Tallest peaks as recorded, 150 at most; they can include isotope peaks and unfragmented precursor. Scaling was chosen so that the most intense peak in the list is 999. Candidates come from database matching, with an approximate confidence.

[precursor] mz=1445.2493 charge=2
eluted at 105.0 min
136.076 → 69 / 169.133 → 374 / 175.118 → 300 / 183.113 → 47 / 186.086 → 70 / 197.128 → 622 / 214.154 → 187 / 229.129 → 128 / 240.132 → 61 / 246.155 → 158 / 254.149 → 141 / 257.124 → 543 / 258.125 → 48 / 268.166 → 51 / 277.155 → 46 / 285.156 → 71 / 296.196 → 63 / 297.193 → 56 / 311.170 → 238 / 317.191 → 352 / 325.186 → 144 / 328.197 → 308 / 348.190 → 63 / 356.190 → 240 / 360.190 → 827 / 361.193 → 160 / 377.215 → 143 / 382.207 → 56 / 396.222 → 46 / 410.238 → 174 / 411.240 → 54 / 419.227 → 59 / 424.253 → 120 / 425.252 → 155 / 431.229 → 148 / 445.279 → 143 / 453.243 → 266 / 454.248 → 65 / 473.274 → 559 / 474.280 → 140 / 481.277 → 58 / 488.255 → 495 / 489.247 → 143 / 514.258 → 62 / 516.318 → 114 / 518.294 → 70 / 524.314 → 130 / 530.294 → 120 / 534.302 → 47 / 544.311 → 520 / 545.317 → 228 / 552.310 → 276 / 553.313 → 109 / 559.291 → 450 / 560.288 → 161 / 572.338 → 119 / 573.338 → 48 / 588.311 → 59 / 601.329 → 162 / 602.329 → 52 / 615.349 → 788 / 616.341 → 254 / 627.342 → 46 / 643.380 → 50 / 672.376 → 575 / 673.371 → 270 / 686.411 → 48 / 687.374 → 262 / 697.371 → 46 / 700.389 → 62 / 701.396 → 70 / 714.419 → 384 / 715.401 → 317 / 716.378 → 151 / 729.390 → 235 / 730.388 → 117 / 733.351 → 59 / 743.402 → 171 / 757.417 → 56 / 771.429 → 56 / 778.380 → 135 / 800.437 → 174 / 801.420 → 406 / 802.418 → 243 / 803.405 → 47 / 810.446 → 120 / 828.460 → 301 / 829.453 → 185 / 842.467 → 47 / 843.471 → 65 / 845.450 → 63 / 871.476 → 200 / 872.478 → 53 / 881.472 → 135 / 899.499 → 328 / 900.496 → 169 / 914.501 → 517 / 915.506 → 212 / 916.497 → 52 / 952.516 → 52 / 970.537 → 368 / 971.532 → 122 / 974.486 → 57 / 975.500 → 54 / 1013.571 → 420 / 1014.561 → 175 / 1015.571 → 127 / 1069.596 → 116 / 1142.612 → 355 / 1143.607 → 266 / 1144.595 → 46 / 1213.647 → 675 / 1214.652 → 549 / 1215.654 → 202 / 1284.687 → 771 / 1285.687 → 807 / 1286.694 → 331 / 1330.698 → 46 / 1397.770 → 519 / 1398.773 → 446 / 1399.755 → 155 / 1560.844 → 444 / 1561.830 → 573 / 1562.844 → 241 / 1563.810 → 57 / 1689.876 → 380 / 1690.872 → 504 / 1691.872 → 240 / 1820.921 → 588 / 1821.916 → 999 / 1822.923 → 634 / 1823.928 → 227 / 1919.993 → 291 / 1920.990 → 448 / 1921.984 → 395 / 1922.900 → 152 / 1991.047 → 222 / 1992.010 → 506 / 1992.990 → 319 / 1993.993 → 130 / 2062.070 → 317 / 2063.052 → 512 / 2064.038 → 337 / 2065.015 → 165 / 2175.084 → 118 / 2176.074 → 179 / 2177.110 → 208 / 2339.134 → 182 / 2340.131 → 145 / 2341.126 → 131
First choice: VGAGAPVYLAAVMEYLAAEVLELAGNAAR (0.90)
Elemental formula: C130H209N33O39S
Error: -9.2 ppm
Intensity explained: 66%
Cleavages seen: 24 of 28
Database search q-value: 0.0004
Neutral mass: 2888.484 Da
Order not shown by the fragments: V1-G4, Y8-L9
Assignments: 136.076: imm(Y), 175.118: y_1, 186.086: int GAG, 229.129: y_2-NH3, 246.155: y_2, 257.124: int NAA, 258.125: int NAA isotope, 268.166: int APV, 285.156: b_4, 317.191: y_3, 325.186: int GAPV, 328.197: a_5, 348.190: int YLA, 356.190: b_5, 360.190: int PVY, 361.193: int PVY isotope, 419.227: int YLAA, 425.252: a_6, 431.229: y_4, 453.243: b_6, 454.248: b_6 isotope, 473.274: int PVYL, 474.280: int PVYL isotope, 488.255: y_5, 524.314: a_7, 534.302: b_7-H2O, 544.311: int PVYLA, 545.317: int PVYLA isotope, 552.310: b_7, 553.313: b_7 isotope, 559.291: y_6, 615.349: int PVYLAA, 672.376: y_7, 697.371: b_8-H2O, 801.420: y_8, 802.418: y_8 isotope, 810.446: b_9-H2O, 828.460: b_9, 845.450: y_16++, 881.472: b_10-H2O, 899.499: b_10, 900.496: b_10 isotope, 914.501: y_9, 915.506: y_9 isotope, 952.516: b_11-H2O, 970.537: b_11, 971.532: b_11 isotope, 1013.571: y_10, 1069.596: b_12, 1142.612: y_11, 1143.607: y_11 isotope, 1213.647: y_12, 1214.652: y_12 isotope, 1215.654: y_12 2nd isotope, 1284.687: y_13, 1285.687: y_13 isotope, 1286.694: y_13 2nd isotope, 1397.770: y_14, 1398.773: y_14 isotope, 1560.844: y_15, 1689.876: y_16, 1690.872: y_16 isotope, 1691.872: y_16 2nd isotope, 1820.921: y_17, 1821.916: y_17 isotope, 1822.923: y_17 2nd isotope, 1823.928: y_17 3rd isotope, 1919.993: y_18, 1920.990: y_18 isotope, 1921.984: y_18 2nd isotope, 1991.047: y_19, 2062.070: y_20

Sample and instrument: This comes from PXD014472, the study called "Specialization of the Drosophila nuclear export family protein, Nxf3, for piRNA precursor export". This sample is of Drosophila melanogaster origin. The sample: strain: w1118; material: ovary; genotype: wild type (control); time: 3-5 days old; treatment: Nxf3 immunoprecipitation; extract: anti-Nxf3 immunoprecipitate, on-bead trypsin digest. Proteolysis was carried out with trypsin. Run on Q Exactive HF, fragmented with HCD.